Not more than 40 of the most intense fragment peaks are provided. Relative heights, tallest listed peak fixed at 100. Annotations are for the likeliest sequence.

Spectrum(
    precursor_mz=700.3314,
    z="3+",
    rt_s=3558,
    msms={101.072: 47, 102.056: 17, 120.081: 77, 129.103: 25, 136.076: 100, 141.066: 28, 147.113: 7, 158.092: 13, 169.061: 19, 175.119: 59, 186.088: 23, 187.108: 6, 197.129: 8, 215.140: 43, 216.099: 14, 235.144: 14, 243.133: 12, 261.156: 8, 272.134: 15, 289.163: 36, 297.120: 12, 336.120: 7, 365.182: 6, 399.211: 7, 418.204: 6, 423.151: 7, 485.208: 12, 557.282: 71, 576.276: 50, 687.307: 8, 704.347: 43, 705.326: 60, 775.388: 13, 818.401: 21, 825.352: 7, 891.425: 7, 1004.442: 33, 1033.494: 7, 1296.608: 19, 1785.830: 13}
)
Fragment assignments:
175.119	y1 +R
289.163	y2 +N
418.204	y3 +E
576.276	y5 +GT
818.401	y7 +LE
1033.494	y9 +SQ
1785.830	y15
186.088	b2 +AN
825.352	b7
272.134	y2-NH3
687.307	y6-H2O
169.061	b2-NH3
297.120	b3-NH3
158.092	a2
215.140	int. LE-CO
216.099	int. QS
243.133	int. LE
101.072	immonium Q
102.056	immonium E
120.081	immonium F
Top hit: ANQNFLDLQSQLEGTENR with a sodium ion in place of a proton (+21.982 Da) (unlocalised) 0.90
Protein match: LemA family protein (lemA, A0A0B7H0X4)
Protein positions: 132-149

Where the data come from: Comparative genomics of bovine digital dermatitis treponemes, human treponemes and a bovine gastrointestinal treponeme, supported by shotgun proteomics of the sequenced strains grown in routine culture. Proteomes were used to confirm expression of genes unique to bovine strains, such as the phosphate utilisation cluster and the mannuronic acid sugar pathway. Sample details: material: cell pellet. Digestion was done with trypsin. MS used: Q Exactive.